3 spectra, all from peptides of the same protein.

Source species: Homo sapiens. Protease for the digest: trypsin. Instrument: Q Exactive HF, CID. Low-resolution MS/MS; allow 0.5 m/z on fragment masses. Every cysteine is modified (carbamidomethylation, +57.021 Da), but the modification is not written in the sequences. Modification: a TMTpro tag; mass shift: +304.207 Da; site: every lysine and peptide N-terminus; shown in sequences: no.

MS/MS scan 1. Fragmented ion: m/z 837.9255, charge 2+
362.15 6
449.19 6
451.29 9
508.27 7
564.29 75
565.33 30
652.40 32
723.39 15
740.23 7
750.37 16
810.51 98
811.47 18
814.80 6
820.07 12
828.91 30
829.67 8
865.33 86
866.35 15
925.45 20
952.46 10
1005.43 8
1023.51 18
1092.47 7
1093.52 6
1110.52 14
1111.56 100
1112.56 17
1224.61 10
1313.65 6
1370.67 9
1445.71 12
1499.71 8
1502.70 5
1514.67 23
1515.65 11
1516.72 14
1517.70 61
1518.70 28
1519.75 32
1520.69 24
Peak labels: 362.15 [b1] | 449.19 [b2] | 451.29 [y1] | 508.27 [y2] | 564.29 [b3] | 565.33 [y3] | 652.40 [y4] | 723.39 [y5] | 750.37 [b5] | 810.51 [y6] | 811.47 [y6 isotope] | 828.91 [p-H2O²⁺] | 865.33 [b6] | 866.35 [b6 isotope] | 925.45 [y7] | 952.46 [b7] | 1005.43 [b8-H2O] | 1023.51 [b8] | 1092.47 [b9-H2O] | 1110.52 [b9] | 1111.56 [y9] | 1112.56 [y9 isotope] | 1224.61 [b11] | 1313.65 [y11]
Assignment: GSDGEDSASGGK (0.99)

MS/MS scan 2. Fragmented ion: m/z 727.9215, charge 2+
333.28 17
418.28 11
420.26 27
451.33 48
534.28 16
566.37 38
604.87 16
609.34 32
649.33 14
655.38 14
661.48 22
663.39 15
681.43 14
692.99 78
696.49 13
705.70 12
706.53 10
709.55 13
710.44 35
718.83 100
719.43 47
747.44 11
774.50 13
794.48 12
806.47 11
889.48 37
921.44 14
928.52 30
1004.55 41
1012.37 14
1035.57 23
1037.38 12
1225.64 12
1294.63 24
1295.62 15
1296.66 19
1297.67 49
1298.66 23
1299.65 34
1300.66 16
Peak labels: 420.26 [b1] | 451.33 [y1] | 566.37 [y2] | 661.48 [b3] | 663.39 [y3-H2O] | 681.43 [y3] | 718.83 [p-H2O²⁺] | 774.50 [b4] | 794.48 [y4] | 889.48 [b5] | 1004.55 [b6] | 1035.57 [y6]
Assignment: DQLLDDK (0.99)

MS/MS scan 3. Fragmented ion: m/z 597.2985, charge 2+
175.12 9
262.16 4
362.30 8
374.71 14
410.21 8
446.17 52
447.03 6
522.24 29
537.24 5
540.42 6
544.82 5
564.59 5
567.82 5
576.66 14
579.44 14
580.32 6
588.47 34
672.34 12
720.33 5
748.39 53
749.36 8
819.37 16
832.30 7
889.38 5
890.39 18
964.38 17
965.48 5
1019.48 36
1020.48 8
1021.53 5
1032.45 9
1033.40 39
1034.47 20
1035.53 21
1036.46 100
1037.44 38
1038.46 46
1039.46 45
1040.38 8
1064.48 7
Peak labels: 175.12 [y1] | 362.30 [b1] | 446.17 [y4] | 447.03 [y4 isotope] | 522.24 [b2] | 588.47 [p-H2O²⁺] | 672.34 [y6] | 720.33 [a4] | 748.39 [b4] | 749.36 [b4 isotope] | 819.37 [b5] | 832.30 [y7] | 890.39 [b6] | 1019.48 [b7] | 1020.48 [b7 isotope]
Assignment: GCPEAAER (0.99)

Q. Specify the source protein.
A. Separin (ESPL1, Q14674).